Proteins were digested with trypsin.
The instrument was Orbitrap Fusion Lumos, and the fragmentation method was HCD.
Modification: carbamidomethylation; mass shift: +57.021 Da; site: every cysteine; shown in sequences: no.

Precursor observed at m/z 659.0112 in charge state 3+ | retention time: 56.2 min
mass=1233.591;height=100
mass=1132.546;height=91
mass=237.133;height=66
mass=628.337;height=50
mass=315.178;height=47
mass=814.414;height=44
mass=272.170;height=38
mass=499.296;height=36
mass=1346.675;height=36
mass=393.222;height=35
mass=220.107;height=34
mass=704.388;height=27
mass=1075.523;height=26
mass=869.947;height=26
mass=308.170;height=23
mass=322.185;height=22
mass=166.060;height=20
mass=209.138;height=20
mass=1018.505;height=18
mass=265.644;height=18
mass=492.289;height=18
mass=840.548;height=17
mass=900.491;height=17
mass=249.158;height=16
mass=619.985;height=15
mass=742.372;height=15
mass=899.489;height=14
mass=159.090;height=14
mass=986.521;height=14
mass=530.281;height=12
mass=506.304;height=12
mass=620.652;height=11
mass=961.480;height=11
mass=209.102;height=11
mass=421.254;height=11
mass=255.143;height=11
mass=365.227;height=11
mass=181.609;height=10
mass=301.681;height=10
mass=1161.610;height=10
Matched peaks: 272.170 = y2 +PR, 499.296 = y4 +NI, 628.337 = y5 +E, 814.414 = y6 +W, 961.480 = y7 +F, 1018.505 = y8 +G, 1075.523 = y9 +G, 1132.546 = y10 +G, 1233.591 = y11 +T, 1346.675 = y12 +L, 742.372 = y13^2 +H, 869.947 = y16^2 +AIA, 237.133 = b2 +VH, 308.170 = b3 +A, 421.254 = b4 +I, 492.289 = b5 +A, 315.178 = b6^2 +H, 900.491 = b9 +LTG, 1161.610 = b12 +GGF, 255.143 = y2-NH3, 209.138 = a2, 209.102 = int(HA), 322.185 = int(HAI), 393.222 = int(HAIA), 159.090 = immonium W
Sequences that fit: {"VHAIAHLTGGGFWENIPR": "99%"}
Mods: none; Formula: C91H135N27O23; Calculated monoisotopic mass: 1974.0224 Da; Mass error: -5.4 ppm; Intensity explained: 77%; Bonds covered: 14 of 17; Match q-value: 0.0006; Observed mass: 1974.012 Da; Peptide ends: one end was not made by the enzyme